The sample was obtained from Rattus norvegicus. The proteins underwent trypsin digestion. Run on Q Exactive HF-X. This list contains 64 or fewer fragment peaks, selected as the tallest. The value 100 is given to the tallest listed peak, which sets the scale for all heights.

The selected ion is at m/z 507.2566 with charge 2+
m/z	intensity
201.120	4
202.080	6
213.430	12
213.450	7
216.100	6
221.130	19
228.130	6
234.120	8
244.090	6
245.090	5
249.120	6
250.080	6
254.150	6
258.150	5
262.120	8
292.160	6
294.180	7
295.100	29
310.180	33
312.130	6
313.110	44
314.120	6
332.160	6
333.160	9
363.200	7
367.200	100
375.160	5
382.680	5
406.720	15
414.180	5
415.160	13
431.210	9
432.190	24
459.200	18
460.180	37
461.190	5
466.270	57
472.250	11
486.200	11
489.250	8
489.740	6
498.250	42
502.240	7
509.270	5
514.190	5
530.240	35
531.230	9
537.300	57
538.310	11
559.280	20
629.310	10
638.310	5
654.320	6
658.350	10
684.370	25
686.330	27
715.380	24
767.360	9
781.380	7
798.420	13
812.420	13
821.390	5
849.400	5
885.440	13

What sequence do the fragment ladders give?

The neutral mass calculated from the precursor m/z 507.2566 and charge 2+ is 1012.499 Da.

y ladder, read from the C-terminal end, beginning with water plus a proton (19.018):
y2 310.180: +291.162 = a mass that would fit K + Y
y3 367.200: +57.020 = G
y4 466.270: +99.070 = V
y5 537.300: +71.030 = A
y6 684.370: +147.070 = F
y7 798.420: +114.050 = N
y8 885.440: +87.020 = S
MH+ - last y ion: 128.07 = Q

These steps get as far as QSNFAVG[291.162], leaving the gaps open.

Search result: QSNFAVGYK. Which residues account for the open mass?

291.162 = YK (calculated 291.158)
Calculated mass 1012.498 Da; observed 1012.499 Da.

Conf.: near certain
Fragment ions:
y2	310.180
y3	367.200
y4	466.270
y5	537.300
y6	684.370
y7	798.420
y8	885.440
b2	216.100
y7-17	781.380
b3-18	312.130
b3-17	313.110
b4-18	459.200
b4-17	460.180
b5-18	530.240
b5-17	531.230
b6-18	629.310
b7-18	686.330
b8-18	849.400
parent-18^2	498.250
int. NF	262.120
int. NFA	333.160